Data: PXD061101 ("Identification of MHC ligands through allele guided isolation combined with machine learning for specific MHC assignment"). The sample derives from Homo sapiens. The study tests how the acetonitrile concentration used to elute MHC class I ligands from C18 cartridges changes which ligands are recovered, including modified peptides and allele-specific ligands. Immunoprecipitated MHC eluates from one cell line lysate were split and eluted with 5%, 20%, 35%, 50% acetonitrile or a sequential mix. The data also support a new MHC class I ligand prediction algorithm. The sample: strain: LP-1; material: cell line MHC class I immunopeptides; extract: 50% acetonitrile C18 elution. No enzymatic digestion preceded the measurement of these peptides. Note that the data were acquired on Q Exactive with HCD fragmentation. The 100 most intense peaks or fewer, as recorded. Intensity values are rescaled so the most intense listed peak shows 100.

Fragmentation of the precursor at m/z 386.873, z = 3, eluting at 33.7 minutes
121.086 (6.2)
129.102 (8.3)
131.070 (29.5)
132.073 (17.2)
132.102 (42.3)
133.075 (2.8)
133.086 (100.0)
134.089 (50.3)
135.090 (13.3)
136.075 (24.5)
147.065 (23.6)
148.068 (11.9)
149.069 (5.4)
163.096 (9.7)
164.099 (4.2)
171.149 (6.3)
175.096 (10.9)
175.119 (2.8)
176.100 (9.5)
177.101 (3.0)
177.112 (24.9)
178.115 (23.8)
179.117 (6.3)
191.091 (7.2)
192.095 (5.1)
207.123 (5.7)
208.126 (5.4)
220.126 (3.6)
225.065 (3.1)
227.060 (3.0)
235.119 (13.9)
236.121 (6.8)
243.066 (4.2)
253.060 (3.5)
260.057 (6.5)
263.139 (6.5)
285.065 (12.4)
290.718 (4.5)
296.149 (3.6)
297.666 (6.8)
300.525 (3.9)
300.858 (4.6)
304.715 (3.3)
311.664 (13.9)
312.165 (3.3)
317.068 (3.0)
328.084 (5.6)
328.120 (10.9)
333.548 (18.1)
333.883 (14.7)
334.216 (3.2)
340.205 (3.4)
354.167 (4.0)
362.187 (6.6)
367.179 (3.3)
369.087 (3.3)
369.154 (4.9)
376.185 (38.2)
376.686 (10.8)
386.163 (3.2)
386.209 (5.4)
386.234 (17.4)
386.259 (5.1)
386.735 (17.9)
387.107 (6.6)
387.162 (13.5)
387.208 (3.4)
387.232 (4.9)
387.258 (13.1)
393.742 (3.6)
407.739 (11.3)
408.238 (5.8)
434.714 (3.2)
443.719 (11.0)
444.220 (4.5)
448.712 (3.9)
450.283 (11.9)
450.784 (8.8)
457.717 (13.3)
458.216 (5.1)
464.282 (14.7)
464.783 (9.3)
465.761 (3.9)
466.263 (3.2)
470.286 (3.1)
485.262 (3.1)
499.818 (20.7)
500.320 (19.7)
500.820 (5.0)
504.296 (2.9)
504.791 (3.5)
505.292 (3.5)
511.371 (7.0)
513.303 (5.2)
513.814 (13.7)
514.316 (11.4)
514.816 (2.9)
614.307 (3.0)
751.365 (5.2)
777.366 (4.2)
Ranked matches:
1) HPHIHEYLL [99%]
Monoisotopic mass: 1157.5982 Da | Residues whose order the peaks leave open: H1-P2, H3-I4
Fragment assignments: y1 132.10, Y immonium 136.08, a2 207.12, b2 235.12, b5++ 311.66, b5++ M+1 312.17, b3-H2O 354.17, b6-H2O++ 367.18, b6++ 376.19, b6++ M+1 376.69, b7-H2O++ 448.71, b7++ 457.72, b7++ M+1 458.22, b4 485.26, internal PHIHE 614.31, b6 751.37, internal PHIHEY 777.37